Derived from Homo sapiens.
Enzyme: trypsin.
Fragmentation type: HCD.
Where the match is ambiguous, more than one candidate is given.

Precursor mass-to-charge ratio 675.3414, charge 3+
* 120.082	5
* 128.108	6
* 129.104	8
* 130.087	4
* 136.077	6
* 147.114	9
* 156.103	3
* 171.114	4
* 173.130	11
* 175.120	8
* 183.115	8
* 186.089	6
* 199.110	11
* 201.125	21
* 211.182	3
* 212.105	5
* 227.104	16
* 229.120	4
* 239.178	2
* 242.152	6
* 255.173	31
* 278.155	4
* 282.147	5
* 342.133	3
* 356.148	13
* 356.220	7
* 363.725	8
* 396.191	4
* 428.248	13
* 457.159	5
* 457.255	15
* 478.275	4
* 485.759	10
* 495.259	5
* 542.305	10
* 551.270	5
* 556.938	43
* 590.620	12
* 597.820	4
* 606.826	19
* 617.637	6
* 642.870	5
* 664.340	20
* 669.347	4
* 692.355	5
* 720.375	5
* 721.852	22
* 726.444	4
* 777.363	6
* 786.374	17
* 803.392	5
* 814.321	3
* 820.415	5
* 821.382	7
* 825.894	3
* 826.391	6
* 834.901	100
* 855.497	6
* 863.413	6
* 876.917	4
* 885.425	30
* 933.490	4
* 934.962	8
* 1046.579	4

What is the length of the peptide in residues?
17 amino acid residues.

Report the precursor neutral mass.
2023.002 Da, which is the difference m/z − 1.00728 multiplied by 3.

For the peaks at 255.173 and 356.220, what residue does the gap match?
Taking the difference yields 101.047, in agreement with threonine (T), residue mass 101.048.

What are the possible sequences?
1. [+42.0106]-LVTPEDDELDELRPGQR | 0.99

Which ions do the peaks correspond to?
{"y14^2": 834.901, "y14^3": 556.938, "b2": 255.173, "y15^2": 885.425, "y12^2": 721.852, "VT internal": 201.125, "y11^2": 664.340, "y10^2": 606.826, "y13^2": 786.374, "PE internal": 227.104, "y4": 457.255, "y7^2": 428.248, "y15^3": 590.620, "TP internal": 199.110, "VT-CO internal": 173.130, "y9^2": 542.305, "y8^2": 485.759, "y16^2": 934.962, "y6^2": 363.725, "VT-H2O internal": 183.115, "y1": 175.120, "b3": 356.220, "GQ internal": 186.089, "y14-NH3^2": 826.391, "a1": 128.108, "y13-H2O^2": 777.363, "PEDD internal": 457.159, "y6": 726.444, "LD internal": 229.120, "TP-CO internal": 171.114, "y10-H2O^2": 597.820, "y15-NH3^2": 876.917, "PED internal": 342.133, "y14-H2O^2": 825.894, "b1": 156.103}